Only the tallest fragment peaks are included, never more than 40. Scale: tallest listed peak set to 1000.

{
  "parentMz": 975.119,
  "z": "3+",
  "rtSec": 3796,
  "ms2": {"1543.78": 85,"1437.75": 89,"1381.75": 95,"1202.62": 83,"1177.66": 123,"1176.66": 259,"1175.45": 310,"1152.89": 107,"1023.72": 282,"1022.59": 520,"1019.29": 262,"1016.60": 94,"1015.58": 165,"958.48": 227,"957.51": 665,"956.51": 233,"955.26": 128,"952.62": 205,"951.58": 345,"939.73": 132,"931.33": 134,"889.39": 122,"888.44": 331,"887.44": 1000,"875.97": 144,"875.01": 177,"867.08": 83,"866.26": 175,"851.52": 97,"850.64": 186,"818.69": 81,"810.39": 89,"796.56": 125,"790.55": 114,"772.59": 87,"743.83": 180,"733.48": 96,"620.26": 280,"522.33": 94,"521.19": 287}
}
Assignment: VHTQLAAEGDPC(cam)TGPTLC(cam)QPGLVC(cam)EGR, good
PTMs: carbamidomethylation on C12, carbamidomethylation on C18 and carbamidomethylation on C24; Elemental formula: C120H195N37O42S3; Theoretical neutral mass: 2922.3422 Da; Source protein: P/Homo B domain-containing protein (MXAN_2851, Q1D8G1); Precursor neutral mass: 2922.335 Da; Stretches of unproven order: V1-E8, G9-D10, P11-T13, P15-T16, C24-R27
Peak annotations:
* 521.19 = y4
* 620.26 = y5
* 733.48 = y6
* 790.55 = y7
* 887.44 = y8
* 1015.58 = y9
* 1175.45 = y10
* 743.83 = y13^2
* 1543.78 = y14
* 772.59 = y14^2
* 951.58 = y17^2
* 850.64 = b8
* 1022.59 = b10
* 1437.75 = b14
* 818.69 = b16^2
* 875.01 = b17^2
* 955.26 = b18^2
* 1019.29 = b19^2
* 1152.89 = b22^2
* 522.33 = y4+i
* 851.52 = b8+i
* 888.44 = y8+i
* 1016.60 = y9+i
* 1023.72 = b10+i

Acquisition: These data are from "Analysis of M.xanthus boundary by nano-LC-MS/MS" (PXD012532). This one is from Myxococcus xanthus DK 1622. The sample: strain: DK1622; material: colony cells from interaction zone; medium: CTT agar (1.5%); pairing: wild type with wild type (non-boundary); genotype: wild type. The sample was digested using trypsin. The mass spectrometer used was LTQ Orbitrap Velos, with CID as the fragmentation method. Fragments were measured at unit resolution, so match them within 0.5 m/z.